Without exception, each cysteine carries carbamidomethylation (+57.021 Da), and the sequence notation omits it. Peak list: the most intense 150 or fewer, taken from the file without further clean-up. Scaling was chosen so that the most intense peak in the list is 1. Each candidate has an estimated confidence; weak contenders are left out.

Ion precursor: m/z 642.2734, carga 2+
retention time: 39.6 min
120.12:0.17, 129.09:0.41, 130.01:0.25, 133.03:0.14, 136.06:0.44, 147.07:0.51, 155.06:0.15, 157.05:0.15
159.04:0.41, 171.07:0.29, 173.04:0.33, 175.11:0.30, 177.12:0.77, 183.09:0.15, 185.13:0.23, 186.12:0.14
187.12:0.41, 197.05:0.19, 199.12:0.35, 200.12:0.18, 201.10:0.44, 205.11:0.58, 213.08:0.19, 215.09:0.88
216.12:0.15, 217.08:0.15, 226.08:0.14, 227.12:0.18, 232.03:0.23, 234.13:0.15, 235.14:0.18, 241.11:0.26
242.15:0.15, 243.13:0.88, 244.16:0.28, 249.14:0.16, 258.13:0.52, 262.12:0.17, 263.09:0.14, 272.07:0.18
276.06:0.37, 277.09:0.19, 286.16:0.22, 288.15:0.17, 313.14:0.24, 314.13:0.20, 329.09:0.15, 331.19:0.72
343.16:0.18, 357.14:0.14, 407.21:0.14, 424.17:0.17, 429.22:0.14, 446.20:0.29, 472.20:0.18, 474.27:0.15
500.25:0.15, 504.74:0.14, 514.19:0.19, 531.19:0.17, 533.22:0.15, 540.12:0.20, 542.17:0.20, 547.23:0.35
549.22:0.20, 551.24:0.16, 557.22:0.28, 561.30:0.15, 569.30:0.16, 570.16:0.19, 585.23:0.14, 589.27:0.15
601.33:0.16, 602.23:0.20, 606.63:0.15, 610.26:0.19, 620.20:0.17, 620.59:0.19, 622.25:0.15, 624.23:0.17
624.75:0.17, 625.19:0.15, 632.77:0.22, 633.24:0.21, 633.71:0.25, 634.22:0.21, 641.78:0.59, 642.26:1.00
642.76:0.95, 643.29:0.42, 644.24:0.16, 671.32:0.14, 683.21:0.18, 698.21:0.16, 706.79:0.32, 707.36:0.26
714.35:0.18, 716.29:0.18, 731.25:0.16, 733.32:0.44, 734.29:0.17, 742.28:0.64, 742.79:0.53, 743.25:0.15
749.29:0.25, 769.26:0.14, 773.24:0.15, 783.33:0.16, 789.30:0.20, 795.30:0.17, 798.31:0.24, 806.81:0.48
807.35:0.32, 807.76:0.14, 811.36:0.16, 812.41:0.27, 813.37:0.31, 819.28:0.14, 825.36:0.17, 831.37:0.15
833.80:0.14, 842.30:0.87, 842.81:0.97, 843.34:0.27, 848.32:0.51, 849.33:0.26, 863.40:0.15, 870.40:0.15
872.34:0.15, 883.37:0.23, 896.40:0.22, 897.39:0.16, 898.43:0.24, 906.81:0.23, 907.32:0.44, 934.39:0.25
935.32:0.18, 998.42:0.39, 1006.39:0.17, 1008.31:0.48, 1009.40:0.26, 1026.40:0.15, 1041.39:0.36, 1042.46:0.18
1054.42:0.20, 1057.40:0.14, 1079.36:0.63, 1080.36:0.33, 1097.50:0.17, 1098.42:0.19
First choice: GFACDWTDPSK (0.99)
Elemental formula: C56H78N14O19S | Precursor mass error: +2.7 ppm | Matched intensity: 23% | Cleavages seen: 9 of 10 | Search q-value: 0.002 | Precursor neutral mass: 1282.532 Da | Order not shown by the fragments: G1-F2
Fragment assignments:
177.12 → a2
331.19 → y3
1079.36 → y9
205.11 → b2
258.13 → b3-H2O
848.32 → y7
147.07 → y1
1008.31 → y8
733.32 → y6
129.09 → y1-H2O
187.12 → b2-H2O
159.04 → imm(W)
276.06 → b3
547.23 → y5
1080.36 → y9 13C
446.20 → y4
849.33 → y7 13C
1009.40 → y8 13C
313.14 → y3-H2O
633.24 → parent-H2O++
120.12 → imm(F)
734.29 → y6 13C
551.24 → b5
234.13 → y2

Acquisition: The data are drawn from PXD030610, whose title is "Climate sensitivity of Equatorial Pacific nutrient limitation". Experimental condition: organism: marine plankton community; material: filtered near-surface seawater particles. Digested with trypsin. MS/MS acquired on Orbitrap Fusion. Fragments were measured at unit resolution, so match them within 0.5 m/z.